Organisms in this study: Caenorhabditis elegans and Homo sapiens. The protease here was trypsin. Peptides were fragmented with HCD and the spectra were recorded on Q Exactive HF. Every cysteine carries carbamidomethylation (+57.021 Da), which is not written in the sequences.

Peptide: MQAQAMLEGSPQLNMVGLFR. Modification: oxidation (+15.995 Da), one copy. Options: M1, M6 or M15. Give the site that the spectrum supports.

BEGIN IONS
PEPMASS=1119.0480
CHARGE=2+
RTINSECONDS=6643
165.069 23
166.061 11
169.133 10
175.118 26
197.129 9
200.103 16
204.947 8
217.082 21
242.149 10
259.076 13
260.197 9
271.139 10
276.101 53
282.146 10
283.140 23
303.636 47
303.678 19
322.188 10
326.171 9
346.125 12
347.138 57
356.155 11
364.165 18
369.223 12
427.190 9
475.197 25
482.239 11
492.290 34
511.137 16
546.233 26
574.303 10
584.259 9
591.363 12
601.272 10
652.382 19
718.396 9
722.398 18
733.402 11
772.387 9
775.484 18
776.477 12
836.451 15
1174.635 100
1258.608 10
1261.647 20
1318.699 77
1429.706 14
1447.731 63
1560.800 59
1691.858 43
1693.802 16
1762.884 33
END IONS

A fit to b2 at 276.101, b3 at 347.138 and y15 at 1691.858 is obtained with M1 and not with M6. Supporting ion data: y10 at 1174.635, y12 at 1318.699 and y13 at 1447.731. Fit: M1, not M15. The modified site is M1, giving M(+15.99)QAQAMLEGSPQLNMVGLFR.

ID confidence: 99%
Fragment ions:
mz,ion
175.118,y1
200.103,int(QA)
242.149,int(QL)
259.076,b2-NH3
271.139,int(AQA)
276.101,b2
283.140,b3-CH4SO
322.188,y2
347.138,b3
475.197,b4
482.239,b5-CH4SO
492.290,y4
546.233,b5
591.363,y5
722.398,y6
772.387,y14-NH3++
836.451,y7
1174.635,y10
1318.699,y12
1429.706,y13-H2O
1447.731,y13
1560.800,y14
1691.858,y15
1762.884,y16